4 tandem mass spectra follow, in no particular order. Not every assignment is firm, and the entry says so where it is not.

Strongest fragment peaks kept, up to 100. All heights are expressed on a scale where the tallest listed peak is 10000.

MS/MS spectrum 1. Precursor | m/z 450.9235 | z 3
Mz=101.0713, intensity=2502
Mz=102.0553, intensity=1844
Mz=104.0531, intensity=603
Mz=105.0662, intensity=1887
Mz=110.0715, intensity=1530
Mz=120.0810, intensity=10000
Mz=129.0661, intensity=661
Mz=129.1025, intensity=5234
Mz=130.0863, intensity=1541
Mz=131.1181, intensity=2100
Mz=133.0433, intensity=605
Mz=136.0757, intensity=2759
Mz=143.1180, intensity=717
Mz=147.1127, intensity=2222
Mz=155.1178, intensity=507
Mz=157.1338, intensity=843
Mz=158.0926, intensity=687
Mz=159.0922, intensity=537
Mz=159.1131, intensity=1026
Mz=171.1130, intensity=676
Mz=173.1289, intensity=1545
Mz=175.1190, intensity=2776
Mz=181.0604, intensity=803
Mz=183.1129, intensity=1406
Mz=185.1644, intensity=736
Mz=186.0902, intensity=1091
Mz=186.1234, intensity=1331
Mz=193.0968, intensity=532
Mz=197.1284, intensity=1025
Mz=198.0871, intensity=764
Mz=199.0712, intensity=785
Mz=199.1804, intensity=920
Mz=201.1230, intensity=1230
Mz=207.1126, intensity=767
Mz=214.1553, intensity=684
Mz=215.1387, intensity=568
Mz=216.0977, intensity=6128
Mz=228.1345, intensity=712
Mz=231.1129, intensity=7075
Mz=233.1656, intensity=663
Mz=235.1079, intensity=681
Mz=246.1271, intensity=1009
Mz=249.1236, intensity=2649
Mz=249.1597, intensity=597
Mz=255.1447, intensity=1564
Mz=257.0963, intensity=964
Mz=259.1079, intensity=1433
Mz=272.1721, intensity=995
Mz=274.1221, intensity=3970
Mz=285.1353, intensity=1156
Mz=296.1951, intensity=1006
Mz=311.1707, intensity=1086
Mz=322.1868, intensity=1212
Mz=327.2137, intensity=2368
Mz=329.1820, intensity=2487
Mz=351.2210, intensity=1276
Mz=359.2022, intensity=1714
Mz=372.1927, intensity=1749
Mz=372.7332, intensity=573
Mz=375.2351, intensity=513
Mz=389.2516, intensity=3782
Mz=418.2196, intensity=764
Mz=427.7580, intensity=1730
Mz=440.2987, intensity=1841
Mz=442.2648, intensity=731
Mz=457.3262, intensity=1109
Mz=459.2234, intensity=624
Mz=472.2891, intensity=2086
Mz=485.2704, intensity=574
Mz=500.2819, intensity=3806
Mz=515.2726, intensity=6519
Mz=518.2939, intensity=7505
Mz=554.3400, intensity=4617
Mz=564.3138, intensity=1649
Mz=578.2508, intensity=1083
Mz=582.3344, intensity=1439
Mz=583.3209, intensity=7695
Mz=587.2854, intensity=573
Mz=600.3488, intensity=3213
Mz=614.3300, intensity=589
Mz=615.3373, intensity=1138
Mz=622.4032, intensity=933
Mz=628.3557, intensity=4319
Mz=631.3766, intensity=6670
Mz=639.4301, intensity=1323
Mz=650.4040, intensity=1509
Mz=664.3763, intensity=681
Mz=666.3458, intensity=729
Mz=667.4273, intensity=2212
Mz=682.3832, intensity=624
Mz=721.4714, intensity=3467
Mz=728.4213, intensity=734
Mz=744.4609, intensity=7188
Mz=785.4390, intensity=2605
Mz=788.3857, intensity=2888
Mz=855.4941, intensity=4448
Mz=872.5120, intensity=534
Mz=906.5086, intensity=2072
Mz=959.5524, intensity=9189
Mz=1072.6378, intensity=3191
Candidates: {"EFLSQLIEGGKK as its M+2 isotope": "secure"}
Interpreted peaks:
- imm(Q), 101.0713
- a1, 102.0553
- imm(F), 120.0810
- y1-H2O, 129.1025
- y1-NH3, 130.0863
- y1, 147.1127
- a2, 249.1236
- b2-H2O, 259.1079
- LSQ-H2O internal, 311.1707
- LSQ internal, 329.1820
- b3-H2O, 372.1927
- y7^2+, 372.7332
- y4, 389.2516
- y8-H2O^2+, 427.7580
- LSQL internal, 442.2648
- b4-H2O, 459.2234
- y5-H2O, 500.2819
- y5, 518.2939
- b5-H2O, 587.2854
- y6, 631.3766
- y7, 744.4609
- y8-NH3, 855.4941
- y8, 872.5120
- y9, 959.5524
- y10, 1072.6378

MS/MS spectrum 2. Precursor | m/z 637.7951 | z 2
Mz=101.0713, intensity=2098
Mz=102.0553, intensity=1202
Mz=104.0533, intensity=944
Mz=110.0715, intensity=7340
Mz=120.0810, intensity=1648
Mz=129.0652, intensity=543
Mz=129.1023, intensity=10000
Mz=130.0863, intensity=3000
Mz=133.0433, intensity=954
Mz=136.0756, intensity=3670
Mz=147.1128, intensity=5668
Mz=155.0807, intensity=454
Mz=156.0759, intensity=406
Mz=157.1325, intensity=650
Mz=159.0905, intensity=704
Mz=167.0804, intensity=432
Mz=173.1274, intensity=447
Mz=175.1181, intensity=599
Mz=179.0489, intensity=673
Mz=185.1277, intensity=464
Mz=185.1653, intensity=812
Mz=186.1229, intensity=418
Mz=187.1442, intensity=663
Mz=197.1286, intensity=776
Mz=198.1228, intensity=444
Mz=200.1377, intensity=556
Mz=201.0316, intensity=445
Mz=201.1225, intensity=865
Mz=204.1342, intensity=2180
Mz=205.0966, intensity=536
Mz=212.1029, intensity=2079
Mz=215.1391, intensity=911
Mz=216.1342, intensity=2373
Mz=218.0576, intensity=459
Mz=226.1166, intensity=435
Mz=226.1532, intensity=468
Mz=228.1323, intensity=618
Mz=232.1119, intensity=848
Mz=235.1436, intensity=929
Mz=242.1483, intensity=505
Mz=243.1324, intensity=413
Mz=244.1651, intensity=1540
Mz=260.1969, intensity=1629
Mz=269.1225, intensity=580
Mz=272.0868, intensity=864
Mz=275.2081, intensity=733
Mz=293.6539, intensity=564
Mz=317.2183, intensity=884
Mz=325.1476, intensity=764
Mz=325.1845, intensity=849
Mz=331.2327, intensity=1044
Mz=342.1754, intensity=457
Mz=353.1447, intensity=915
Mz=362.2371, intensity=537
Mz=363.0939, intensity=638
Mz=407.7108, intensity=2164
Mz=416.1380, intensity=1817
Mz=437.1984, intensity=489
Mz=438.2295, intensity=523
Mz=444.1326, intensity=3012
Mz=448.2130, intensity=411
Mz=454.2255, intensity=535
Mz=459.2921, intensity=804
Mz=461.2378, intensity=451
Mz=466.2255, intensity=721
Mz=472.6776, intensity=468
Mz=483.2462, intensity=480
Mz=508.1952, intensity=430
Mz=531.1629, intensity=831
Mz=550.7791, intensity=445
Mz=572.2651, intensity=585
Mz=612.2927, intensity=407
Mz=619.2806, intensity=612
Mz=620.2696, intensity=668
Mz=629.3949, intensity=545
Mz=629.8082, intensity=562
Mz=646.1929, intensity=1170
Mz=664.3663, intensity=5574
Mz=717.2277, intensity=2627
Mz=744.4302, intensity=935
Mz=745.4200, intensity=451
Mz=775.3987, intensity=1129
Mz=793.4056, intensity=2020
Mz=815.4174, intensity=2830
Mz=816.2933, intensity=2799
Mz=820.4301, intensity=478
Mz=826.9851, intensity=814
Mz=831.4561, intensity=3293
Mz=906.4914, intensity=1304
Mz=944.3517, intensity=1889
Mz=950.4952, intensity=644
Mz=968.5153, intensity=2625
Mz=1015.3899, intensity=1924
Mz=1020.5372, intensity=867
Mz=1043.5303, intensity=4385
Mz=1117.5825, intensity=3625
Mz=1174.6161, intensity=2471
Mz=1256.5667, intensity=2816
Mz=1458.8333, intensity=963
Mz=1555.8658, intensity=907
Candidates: {"C(pyrocam)YHSDAVQALK": "favoured"}
Interpreted peaks:
- imm(Q), 101.0713
- imm(H), 110.0715
- y1-H2O, 129.1023
- y1-NH3, 130.0863
- imm(Y), 136.0756
- y1, 147.1128
- y2, 260.1969
- y3, 331.2327
- y8-NH3^2+, 407.7108
- a3, 416.1380
- b3, 444.1326
- y4, 459.2921
- b8^2+, 472.6776
- b9^2+, 508.1952
- b4, 531.1629
- y6, 629.3949
- b5, 646.1929
- b6, 717.2277
- y7, 744.4302
- b7, 816.2933
- y8, 831.4561
- b8, 944.3517
- y9-H2O, 950.4952
- y9, 968.5153
- b9, 1015.3899

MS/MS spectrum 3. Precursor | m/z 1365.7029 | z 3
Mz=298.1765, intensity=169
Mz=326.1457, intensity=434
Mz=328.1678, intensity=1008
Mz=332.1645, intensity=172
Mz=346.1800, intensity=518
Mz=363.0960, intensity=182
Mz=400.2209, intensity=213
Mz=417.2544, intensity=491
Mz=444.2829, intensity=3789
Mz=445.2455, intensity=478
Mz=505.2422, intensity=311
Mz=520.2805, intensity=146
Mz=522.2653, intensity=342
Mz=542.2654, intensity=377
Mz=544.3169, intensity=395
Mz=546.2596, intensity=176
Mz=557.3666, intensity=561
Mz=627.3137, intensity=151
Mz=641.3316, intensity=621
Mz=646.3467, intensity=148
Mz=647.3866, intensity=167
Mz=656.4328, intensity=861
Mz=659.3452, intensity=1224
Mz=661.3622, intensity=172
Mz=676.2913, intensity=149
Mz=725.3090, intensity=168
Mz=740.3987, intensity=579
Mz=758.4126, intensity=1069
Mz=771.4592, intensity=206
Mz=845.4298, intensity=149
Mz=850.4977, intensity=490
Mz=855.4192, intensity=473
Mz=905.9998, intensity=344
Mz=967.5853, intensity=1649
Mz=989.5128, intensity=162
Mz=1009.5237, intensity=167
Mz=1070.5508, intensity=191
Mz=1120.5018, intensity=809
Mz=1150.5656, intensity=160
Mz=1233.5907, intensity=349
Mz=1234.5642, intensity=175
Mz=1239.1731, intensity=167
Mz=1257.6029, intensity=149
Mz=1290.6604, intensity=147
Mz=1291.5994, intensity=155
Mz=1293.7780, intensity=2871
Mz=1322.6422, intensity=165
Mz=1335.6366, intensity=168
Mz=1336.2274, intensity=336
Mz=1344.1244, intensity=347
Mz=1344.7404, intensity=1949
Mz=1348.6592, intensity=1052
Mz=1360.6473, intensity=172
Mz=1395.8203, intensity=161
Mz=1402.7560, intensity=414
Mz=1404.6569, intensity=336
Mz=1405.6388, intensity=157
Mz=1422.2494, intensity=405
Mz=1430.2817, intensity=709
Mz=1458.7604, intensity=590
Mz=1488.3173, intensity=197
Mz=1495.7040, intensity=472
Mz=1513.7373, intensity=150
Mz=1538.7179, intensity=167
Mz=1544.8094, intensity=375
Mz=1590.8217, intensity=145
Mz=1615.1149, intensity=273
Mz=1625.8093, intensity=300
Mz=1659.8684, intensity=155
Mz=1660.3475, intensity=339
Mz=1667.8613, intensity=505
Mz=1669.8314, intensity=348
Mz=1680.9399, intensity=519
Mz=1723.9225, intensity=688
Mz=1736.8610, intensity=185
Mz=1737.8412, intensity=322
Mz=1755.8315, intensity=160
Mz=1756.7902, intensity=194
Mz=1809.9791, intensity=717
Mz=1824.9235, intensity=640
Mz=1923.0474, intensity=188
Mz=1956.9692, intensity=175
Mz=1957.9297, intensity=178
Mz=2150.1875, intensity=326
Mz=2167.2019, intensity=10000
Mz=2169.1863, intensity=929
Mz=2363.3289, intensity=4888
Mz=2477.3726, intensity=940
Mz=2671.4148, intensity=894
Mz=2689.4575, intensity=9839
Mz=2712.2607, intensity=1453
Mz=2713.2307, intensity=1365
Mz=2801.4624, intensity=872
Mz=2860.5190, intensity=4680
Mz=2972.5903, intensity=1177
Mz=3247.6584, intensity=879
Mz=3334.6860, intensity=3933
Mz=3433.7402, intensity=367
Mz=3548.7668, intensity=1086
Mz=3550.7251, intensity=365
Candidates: {"LTMVVDVSC(cam)DIGN(deam)PNNPVPFIENATTPTKPVDVLPLSK as its M+2 isotope": "favoured", "LTMVVDVSC(cam)DIGNPNNPVPFIENATTPTKPVDVLPLSK as its M+3 isotope": "outside chance"}
Either deamidation, or the instrument picked a heavier isotope.
Interpreted peaks (first sequence):
- PLS internal, 298.1765
- PNN internal, 326.1457
- b3-H2O, 328.1678
- TMV internal, 332.1645
- b3, 346.1800
- SC(cam)D internal, 363.0960
- a4, 417.2544
- y4, 444.2829
- b4, 445.2455
- PNNPV internal, 522.2653
- b5, 544.3169
- y5, 557.3666
- b6-H2O, 641.3316
- y12^2+, 647.3866
- y6, 656.4328
- b6, 659.3452
- b7-H2O, 740.3987
- b7, 758.4126
- y7, 771.4592
- b8, 845.4298
- y9, 967.5853
- b10, 1120.5018
- b11, 1233.5907
- y23^2+, 1239.1731
- y12, 1293.7780
- y25-NH3^2+, 1336.2274
- y25^2+, 1344.7404
- b13, 1405.6388
- y27-NH3^2+, 1422.2494
- y29^2+, 1544.8094
- y16, 1680.9399
- y17, 1809.9791
- y34^2+, 1824.9235
- y20-NH3, 2150.1875
- y20, 2167.2019
- y22, 2363.3289
- y23, 2477.3726
- y25-NH3, 2671.4148
- y27, 2860.5190

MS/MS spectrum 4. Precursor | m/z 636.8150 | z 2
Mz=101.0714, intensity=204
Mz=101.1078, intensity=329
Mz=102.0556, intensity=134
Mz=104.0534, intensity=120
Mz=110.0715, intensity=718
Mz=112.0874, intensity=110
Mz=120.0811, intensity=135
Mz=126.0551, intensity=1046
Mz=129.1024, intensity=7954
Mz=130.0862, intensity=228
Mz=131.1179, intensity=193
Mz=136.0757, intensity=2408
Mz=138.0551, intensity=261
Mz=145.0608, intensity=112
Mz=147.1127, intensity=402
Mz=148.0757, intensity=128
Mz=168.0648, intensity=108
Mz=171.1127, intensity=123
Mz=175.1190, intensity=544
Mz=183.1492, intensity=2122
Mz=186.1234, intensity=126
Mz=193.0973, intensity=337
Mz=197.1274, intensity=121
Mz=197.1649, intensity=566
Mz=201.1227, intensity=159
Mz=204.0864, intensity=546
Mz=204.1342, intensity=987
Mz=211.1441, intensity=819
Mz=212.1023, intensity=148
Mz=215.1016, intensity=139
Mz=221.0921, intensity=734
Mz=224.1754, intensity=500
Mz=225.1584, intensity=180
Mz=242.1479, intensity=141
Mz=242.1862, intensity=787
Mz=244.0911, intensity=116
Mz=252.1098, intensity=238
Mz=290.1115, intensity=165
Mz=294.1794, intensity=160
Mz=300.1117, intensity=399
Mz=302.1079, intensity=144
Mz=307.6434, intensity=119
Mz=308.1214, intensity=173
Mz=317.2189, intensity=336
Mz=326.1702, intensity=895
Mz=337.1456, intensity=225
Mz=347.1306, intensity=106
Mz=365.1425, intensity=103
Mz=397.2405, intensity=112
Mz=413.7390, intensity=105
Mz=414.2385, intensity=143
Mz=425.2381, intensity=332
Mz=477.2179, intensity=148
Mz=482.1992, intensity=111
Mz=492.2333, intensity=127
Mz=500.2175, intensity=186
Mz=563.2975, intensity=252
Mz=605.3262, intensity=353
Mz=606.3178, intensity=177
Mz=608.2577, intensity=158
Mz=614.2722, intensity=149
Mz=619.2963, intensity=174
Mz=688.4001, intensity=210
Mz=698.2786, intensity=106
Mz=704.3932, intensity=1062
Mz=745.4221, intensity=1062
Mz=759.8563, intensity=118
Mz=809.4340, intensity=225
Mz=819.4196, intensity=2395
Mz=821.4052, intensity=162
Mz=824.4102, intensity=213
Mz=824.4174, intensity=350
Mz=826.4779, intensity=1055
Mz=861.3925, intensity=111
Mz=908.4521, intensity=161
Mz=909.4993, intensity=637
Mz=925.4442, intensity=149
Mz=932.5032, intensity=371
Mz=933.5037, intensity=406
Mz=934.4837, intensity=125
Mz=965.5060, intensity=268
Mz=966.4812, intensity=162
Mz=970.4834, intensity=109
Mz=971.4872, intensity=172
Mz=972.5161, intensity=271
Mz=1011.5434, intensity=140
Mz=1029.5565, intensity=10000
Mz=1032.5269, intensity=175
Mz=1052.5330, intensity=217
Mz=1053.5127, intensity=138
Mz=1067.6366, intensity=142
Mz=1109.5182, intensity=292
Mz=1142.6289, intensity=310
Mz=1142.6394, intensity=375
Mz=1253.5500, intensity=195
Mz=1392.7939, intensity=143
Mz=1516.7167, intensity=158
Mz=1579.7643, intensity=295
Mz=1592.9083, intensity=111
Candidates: {"YGSGYGGNSLLGK": "probable"}
Interpreted peaks:
- imm(K), 101.1078
- y1-H2O, 129.1024
- y1-NH3, 130.0862
- imm(Y), 136.0757
- y1, 147.1127
- y2-H2O, 186.1234
- a2, 193.0973
- y2, 204.1342
- b2, 221.0921
- b3-H2O, 290.1115
- b3, 308.1214
- y3, 317.2189
- b4-H2O, 347.1306
- b4, 365.1425
- y7, 688.4001
- y8, 745.4221
- y10, 965.5060
- y11, 1052.5330

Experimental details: The specimen is from Nematostella vectensis. For digestion, trypsin was used. Data acquired on Q Exactive. Fragments with a clear isotope pattern were recalculated as singly charged ions.